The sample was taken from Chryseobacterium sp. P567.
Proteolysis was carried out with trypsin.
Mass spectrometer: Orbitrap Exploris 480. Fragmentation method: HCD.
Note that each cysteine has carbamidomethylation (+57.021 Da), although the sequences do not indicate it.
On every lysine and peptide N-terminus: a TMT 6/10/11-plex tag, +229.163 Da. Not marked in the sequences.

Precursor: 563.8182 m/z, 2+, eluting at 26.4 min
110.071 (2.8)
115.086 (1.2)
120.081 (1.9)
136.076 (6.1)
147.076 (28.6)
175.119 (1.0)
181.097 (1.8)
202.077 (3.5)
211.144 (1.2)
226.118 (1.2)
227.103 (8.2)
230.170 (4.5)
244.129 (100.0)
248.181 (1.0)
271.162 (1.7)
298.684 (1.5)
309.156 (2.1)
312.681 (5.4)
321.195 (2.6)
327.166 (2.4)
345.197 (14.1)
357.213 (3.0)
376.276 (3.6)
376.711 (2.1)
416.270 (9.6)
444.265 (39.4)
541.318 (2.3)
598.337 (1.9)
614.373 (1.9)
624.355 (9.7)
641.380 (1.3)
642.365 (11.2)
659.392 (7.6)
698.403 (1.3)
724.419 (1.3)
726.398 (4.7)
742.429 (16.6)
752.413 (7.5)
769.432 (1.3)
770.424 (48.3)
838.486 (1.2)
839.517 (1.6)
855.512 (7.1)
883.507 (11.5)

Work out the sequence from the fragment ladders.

Precursor m/z 563.8182, charge 2+, neutral mass 1125.622 Da.

The y ladder begins at 19.018 (water plus a proton) and is read from the C-terminus:
y1 147.076: +128.058 = Q
y2 244.129: +97.053 = P
y3 357.213: +113.084 = L/I
Whole peptide (MH+) minus the last y ion: 769.42 = residues left unassigned

The b ladder begins at 1.007 (a proton) and is read from the N-terminus:
b1 345.197: +344.190 = D with the terminal +229.16
b2 444.265: +99.068 = V
b3 541.318: +97.053 = P
b4 642.365: +101.047 = T
b5 770.424: +128.059 = Q
b6 883.507: +113.083 = L/I
Gap from the last b ion to MH+ - H2O: 225.11 = a gap (could be P + Q, in either order)

Matched peptide: DVPTQLPQ. Calculated mass: 1125.623 Da. The mass differences alone cannot distinguish L from I.

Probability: 0.99
Ion assignments: y1+ (147.076), y2+ (244.129), y3+ (357.213), b1+ (345.197), b2+ (444.265), b3+ (541.318), b4+ (642.365), b5+ (770.424), b6+ (883.507), y2-H2O+ (226.118), y2-NH3+ (227.103), b4-H2O+ (624.355), b5-H2O+ (752.413), a2+ (416.270), a4+ (614.373), a5+ (742.429), a6+ (855.512), internal-LP (211.144), internal-PTQ-H2O (309.156), internal-PTQ (327.166), intact tag (230.170)